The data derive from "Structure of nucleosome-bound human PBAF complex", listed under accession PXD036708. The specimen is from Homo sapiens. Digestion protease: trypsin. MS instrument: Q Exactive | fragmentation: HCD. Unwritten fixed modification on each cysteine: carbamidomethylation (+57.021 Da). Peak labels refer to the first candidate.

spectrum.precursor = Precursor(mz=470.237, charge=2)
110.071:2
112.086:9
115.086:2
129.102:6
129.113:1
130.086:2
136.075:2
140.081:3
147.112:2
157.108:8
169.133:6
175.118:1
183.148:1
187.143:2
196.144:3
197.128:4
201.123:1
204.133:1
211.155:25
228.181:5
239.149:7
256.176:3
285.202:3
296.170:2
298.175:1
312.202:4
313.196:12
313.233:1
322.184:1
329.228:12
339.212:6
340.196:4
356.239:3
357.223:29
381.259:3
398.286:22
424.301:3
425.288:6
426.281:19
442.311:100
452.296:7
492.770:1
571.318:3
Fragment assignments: none made
Candidates: none found
Neutral mass: 938.459 Da